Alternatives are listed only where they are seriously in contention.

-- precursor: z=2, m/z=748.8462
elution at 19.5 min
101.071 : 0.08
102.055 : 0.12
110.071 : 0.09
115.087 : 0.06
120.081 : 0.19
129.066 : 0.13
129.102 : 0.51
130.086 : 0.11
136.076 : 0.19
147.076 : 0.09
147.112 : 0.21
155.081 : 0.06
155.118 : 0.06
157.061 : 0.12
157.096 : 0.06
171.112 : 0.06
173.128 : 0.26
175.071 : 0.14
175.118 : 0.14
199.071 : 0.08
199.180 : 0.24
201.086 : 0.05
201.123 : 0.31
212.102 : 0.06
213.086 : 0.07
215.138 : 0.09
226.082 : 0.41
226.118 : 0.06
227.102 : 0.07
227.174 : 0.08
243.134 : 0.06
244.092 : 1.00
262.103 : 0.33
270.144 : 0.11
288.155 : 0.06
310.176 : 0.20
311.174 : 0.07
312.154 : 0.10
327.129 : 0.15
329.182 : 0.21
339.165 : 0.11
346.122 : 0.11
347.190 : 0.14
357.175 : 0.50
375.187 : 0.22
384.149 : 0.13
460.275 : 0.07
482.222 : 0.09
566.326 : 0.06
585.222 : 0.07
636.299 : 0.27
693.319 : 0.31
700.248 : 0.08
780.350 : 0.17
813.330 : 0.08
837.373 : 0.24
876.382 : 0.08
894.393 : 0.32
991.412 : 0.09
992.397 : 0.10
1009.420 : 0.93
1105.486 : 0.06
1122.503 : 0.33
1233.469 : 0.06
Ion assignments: 147.11: y1 +K | 310.18: y2 +Y | 482.22: y4 +GD | 636.30: y6 +PG | 693.32: y7 +G | 780.35: y8 +S | 837.37: y9 +G | 894.39: y10 +G | 1009.42: y11 +N(deam) | 1122.50: y12 +L | 175.07: b2 +SS | 262.10: b3 +S | 375.19: b4 +L | 129.10: y1-H2O | 130.09: y1-NH3 | 876.38: y10-H2O | 991.41: y11-H2O | 992.40: y11-NH3 | 1105.49: y12-NH3 | 157.06: b2-H2O | 244.09: b3-H2O | 357.18: b4-H2O | 147.08: a2 | 347.19: a4 | 155.08: int GP | 173.13: int SL-CO | 199.18: int LL-CO | 201.12: int SL | 212.10: int GPG | 227.17: int LL | 270.14: int SSL-H2O | 288.16: int SSL | 327.13: int PGGD | 136.08: imm. Y
First choice: SSSLLN(deam)GGSGPGGDYK
Certainty: 0.99
PTMs: deamidation on N6; Molecular formula: C62H97N17O26; Calculated mass: 1495.6791 Da; Share of listed intensity explained: 73%; Protein: Neurofilament medium polypeptide (NEFM, P07197); Species: Homo sapiens; Neutral mass: 1495.678 Da

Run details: The sample comes from Homo sapiens. The sample: run type: fraction series; material: post-mortem brain tissue; clinical group: dementia; fraction: ERLIC fraction 12. For these spectra the fragmentation method was HCD.